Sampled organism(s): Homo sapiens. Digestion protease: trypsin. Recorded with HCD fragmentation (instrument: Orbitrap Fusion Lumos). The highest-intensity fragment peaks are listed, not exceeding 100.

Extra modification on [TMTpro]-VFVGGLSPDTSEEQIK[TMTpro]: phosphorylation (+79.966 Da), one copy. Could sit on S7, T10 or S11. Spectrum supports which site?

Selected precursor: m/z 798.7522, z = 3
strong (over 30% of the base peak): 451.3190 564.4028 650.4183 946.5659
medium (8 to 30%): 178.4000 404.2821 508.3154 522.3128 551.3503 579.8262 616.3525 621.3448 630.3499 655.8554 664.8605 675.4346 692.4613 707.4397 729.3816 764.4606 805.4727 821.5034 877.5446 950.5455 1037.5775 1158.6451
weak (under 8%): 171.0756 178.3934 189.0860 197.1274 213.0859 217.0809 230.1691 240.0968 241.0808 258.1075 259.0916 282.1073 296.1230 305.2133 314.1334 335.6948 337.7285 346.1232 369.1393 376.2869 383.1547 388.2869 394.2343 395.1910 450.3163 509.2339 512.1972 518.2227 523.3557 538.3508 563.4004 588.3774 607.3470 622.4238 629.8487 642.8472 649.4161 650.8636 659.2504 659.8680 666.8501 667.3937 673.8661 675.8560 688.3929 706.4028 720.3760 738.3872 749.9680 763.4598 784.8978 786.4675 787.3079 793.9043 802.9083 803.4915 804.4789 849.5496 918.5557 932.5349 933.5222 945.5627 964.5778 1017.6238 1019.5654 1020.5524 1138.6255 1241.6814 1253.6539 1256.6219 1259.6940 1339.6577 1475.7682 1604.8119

S7 bears the modification, and the peptide is [TMTpro]-VFVGGLS[Phospho]PDTSEEQIK[TMTpro]. S7, not T10, is consistent with y(9)++ at 675.8560, y(7)+ at 1138.6255 and b(9)+ at 1256.6219. The ions y(9)++ at 675.8560, y(6)+ at 1037.5775 and y(7)+ at 1138.6255 fit S7 and not S11.

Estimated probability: 99%
Fragment annotation: 451.32 y(1)+ | 564.40 y(2)+ | 946.57 b(7)-H3PO4+ | 650.42 b(3)+ | 764.46 b(5)+ | 692.46 y(3)+ | 821.50 y(4)+ | 551.35 b(2)+ | 877.54 b(6)+ | 404.28 b(1)+ | 707.44 b(4)+ | 950.55 y(5)+ | 1037.58 y(6)+ | 675.43 y(3)-NH3+ | 1158.65 b(9)-H3PO4+ | 305.21 tag ion | 217.08 internal-DT | 314.13 internal-PDT | 803.49 y(4)-H2O+ | 849.55 a(6)+ | 213.09 internal-PD | 1259.69 b(10)-H3PO4+ | 376.29 a(1)+ | 240.10 internal-EQ-H2O | 241.08 internal-EE-H2O | 1138.63 y(7)+ | 622.42 a(3)+ | 675.86 y(9)++ | 258.11 internal-EQ | 1256.62 b(9)+ | 1339.66 b(10)-H2O+ | 659.25 internal-PDTSEE | 804.48 y(4)-NH3+ | 932.53 y(5)-H2O+ | 189.09 internal-TS | 1475.77 b(12)-H3PO4+ | 346.12 internal-SEE | 1253.65 y(8)+ | 666.85 y(9)-H2O++ | 1019.57 y(6)-H2O+ | 1604.81 b(13)-H3PO4+ | 1020.55 y(6)-NH3+ | 259.09 internal-EE | 171.08 internal-TS-H2O | 933.52 y(5)-NH3+ | 296.12 internal-PDT-H2O | 523.36 a(2)+